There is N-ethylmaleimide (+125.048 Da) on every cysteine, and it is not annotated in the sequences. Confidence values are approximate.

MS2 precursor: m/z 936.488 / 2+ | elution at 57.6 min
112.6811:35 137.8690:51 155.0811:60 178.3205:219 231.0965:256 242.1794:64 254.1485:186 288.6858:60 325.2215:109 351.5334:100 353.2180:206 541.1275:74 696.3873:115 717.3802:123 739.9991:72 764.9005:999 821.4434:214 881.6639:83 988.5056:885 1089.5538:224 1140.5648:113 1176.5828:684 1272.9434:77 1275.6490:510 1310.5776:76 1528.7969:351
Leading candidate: TEIPGVVSTPSSPASSLSR 90%
Mods: none
Elemental formula: C79H134N22O30
Share of listed intensity explained: 81%
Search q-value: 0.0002
Observed mass: 1870.961 Da
Order taken from the database: T1-E2, P4-V6, P10-S12, P13-R19
What each peak is:
717.38 → y7
988.51 → y10
1089.55 → y11
1176.58 → y12
1275.65 → y13
1528.80 → y16
764.90 → y16 2+
821.44 → y17 2+
231.10 → b2
696.39 → b7
155.08 → internal PG
254.15 → internal PGV
353.22 → internal PGVV

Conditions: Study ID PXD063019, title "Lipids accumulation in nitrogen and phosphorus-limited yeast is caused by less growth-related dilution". The study's record names Yarrowia lipolytica and Rhodotorula toruloides. Recorded for this sample: strain: IFO0880; material: cells; method: label-free data-dependent acquisition, Orbitrap Fusion Lumos. The protease here was trypsin. For these spectra the fragmentation method was HCD.